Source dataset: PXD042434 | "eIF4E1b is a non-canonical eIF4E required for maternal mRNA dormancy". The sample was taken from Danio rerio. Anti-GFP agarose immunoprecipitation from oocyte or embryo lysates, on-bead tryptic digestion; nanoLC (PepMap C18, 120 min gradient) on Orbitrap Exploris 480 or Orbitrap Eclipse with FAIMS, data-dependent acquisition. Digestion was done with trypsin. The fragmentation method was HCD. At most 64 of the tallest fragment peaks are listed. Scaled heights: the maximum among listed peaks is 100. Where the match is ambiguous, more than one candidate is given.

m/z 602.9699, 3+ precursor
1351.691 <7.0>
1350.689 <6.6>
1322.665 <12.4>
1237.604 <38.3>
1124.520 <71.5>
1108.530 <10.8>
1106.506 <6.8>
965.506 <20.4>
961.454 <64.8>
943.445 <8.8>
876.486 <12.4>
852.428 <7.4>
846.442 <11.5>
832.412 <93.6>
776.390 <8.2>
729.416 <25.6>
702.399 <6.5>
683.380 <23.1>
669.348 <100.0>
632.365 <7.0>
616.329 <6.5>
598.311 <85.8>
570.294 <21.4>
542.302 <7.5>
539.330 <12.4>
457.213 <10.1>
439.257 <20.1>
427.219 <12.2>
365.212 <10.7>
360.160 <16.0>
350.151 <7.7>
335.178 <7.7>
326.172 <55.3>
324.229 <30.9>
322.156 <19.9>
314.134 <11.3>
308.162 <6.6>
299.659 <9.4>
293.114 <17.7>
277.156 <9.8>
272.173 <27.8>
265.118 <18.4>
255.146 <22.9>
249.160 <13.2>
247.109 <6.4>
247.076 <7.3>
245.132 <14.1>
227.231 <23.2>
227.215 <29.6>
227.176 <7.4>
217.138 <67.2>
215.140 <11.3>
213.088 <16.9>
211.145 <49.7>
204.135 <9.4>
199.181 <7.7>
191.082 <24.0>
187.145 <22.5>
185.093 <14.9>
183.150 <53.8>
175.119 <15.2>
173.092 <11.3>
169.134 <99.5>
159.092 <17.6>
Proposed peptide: LMDPLLYEYAGT(-18.01)WPR
Assignment confidence: 85%
Modified residues: dehydration on T12 | Monoisotopic mass: 1805.8811 Da | Intensity explained: 71% | Cleavages seen: 11 of 14 | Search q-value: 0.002 | Protein: Vitellogenin 5 precursor (vtg5, A0A8M1N6R0) | Order taken from the database: L1-M2, G11-W13
Peaks accounted for:
* 159.092 = immonium W
* 175.119 = y1
* 183.150 = internal PL-CO
* 185.093 = internal DP-CO
* 199.181 = internal LL-CO
* 211.145 = internal PL
* 213.088 = internal DP
* 217.138 = a2
* 227.176 = internal LL
* 245.132 = b2
* 247.076 = internal MD
* 249.160 = internal LY-CO
* 255.146 = y2-NH3
* 265.118 = internal YE-CO
* 272.173 = y2
* 277.156 = internal LY
* 293.114 = internal YE
* 299.659 = y5++
* 324.229 = internal PLL
* 326.172 = y6-H2O++
* 335.178 = y6++
* 360.160 = b3
* 439.257 = internal DPLL
* 457.213 = b4
* 542.302 = a5
* 570.294 = b5
* 598.311 = y5
* 669.348 = y6
* 683.380 = b6
* 832.412 = y7
* 846.442 = b7
* 943.445 = y8-H2O
* 961.454 = y8
* 1106.506 = y9-H2O
* 1124.520 = y9
* 1237.604 = y10
* 1350.689 = y11
* 1351.691 = y11 13C